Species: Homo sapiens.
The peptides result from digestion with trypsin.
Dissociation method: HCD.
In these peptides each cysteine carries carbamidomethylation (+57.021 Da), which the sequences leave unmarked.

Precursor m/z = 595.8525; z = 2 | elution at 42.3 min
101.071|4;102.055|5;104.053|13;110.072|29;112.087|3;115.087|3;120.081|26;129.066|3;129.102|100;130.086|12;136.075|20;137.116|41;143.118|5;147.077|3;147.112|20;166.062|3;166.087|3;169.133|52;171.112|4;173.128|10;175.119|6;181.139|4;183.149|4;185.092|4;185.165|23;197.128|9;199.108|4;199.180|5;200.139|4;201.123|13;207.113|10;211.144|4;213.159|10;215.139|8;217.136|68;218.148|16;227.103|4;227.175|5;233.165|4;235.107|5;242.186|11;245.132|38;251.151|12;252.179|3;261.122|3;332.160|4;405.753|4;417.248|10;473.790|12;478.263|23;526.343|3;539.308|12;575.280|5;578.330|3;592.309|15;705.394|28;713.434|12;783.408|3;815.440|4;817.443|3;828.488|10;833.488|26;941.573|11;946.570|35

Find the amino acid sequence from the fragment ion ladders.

A neutral mass of 1189.690 Da follows from the precursor at m/z 595.8525 with charge 2+.

Start at 19.018 (water plus a proton) and follow the y series from the C-terminus:
y1 147.112: +128.094 = K
y2 218.148: +71.036 = A
y4 478.263: +260.115 = a gap that may be L/I + M(+15.99), or P + Y (this step gives no order)
y5 592.309: +114.046 = N
y6 705.394: +113.085 = L/I
y7 833.488: +128.094 = K
y8 946.570: +113.082 = L/I
Last y ion to whole peptide (MH+): 244.13 = a gap that may be F + P, or L/I + M (this step gives no order)

b ions read from the N-terminal end; the starting point is a proton (1.007):
b2 245.132: +244.125 = a gap that may be F + P, or L/I + M (this step gives no order)
b? 713.434: +468.302 = unidentified residues

Partial sequence: [244.125 Da]LKLN[260.115 Da]AK. Leu and Ile weigh the same, so both are written L.

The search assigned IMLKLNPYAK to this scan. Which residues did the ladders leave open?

244.125 Da is IM, whose residues add up to 244.125.
260.115 Da is PY, whose residues add up to 260.116.
The whole peptide comes to 1189.689 Da, against 1189.690 measured.

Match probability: 0.99
Ion assignments:
  104.053 M immonium
  129.102 y1-H2O+
  130.086 y1-NH3+
  136.075 Y immonium
  147.112 y1+
  200.139 y2-H2O+
  201.123 y2-NH3+
  207.113 int(YA-CO)
  217.136 a2+
  218.148 y2+
  235.107 int(YA)
  242.186 int(LK)
  245.132 b2+
  261.122 int(PY)
  332.160 int(PYA)
  405.753 b7++
  417.248 y7++
  473.790 y8++
  478.263 y4+
  539.308 y9++
  575.280 y5-NH3+
  592.309 y5+
  705.394 y6+
  713.434 b6+
  833.488 y7+
  946.570 y8+